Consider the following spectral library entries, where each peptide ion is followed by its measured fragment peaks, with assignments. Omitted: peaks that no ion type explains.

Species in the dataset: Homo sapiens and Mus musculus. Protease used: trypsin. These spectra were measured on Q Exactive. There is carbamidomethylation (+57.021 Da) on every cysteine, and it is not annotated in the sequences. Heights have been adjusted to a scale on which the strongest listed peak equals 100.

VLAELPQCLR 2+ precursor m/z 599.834
Peak: 1099.603 / 3.4 [y9]
Peak: 986.507 / 60.9 [y8]
Peak: 915.472 / 17.8 [y7]
Peak: 897.461 / 2.2 [y7-18]
Peak: 786.431 / 26.3 [y6]
Peak: 769.395 / 1.3 [y6-17]
Peak: 673.344 / 100.0 [y5]
Peak: 656.317 / 4.6 [y5-17]
Peak: 576.292 / 2.4 [y4]
Peak: 499.234 / 1.2 [int. LPQC]
Peak: 448.236 / 2.6 [y3]
Peak: 427.255 / 4.3 [int. LAEL]
Peak: 413.239 / 8.7 [b4]
Peak: 386.149 / 1.7 [int. PQC]
Peak: 385.245 / 3.2 [a4]
Peak: 314.171 / 12.8 [int. LAE]
Peak: 288.203 / 1.1 [y2]
Peak: 284.197 / 7.5 [b3]
Peak: 243.133 / 1.9 [int. EL]
Peak: 226.119 / 1.6 [int. PQ]
Peak: 213.160 / 22.7 [b2]
Peak: 201.087 / 8.3 [int. AE]
Peak: 185.165 / 30.2 [a2]
Peak: 185.129 / 4.1 [int. LA]
Peak: 175.119 / 3.9 [y1]
Peak: 173.092 / 1.6 [int. AE-28]
Peak: 157.134 / 1.5 [int. LA-28]
Est. probability: 99%

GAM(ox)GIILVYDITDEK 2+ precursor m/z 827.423
Peak: 1379.755 / 9.7 [y12 isotope]
Peak: 1378.741 / 6.0 [y12]
Peak: 1321.735 / 4.0 [y11]
Peak: 1208.643 / 100.0 [y10]
Peak: 1095.563 / 99.5 [y9]
Peak: 982.474 / 50.3 [y8]
Peak: 934.511 / 3.5 [b9]
Peak: 883.406 / 57.7 [y7]
Peak: 720.344 / 21.5 [y6]
Peak: 672.379 / 4.5 [b7]
Peak: 644.382 / 2.8 [a7]
Peak: 608.375 / 3.8 [b7-64]
Peak: 605.313 / 26.0 [y5]
Peak: 559.292 / 18.4 [b6]
Peak: 531.299 / 11.6 [a6]
Peak: 495.294 / 17.2 [b6-64]
Peak: 492.233 / 27.1 [y4]
Peak: 491.252 / 3.7 [int. LVYD]
Peak: 474.217 / 1.8 [y4-18]
Peak: 446.207 / 43.4 [b5]
Peak: 431.233 / 1.8 [int. M(ox)GII]
Peak: 418.212 / 62.4 [a5]
Peak: 391.184 / 12.2 [y3]
Peak: 382.209 / 35.5 [b5-64]
Peak: 378.166 / 2.7 [int. VYD]
Peak: 333.122 / 37.1 [b4]
Peak: 326.244 / 1.8 [int. ILV]
Peak: 318.149 / 13.9 [int. M(ox)GI]
Peak: 284.197 / 1.7 [int. GII]
Peak: 276.156 / 9.8 [y2]
Peak: 276.102 / 13.5 [b3]
Peak: 269.126 / 4.9 [b4-64]
Peak: 258.144 / 7.6 [y2-18]
Peak: 227.176 / 3.3 [int. II]
Peak: 212.104 / 2.8 [b3-64]
Peak: 205.065 / 11.3 [int. M(ox)G]
Est. probability: 99%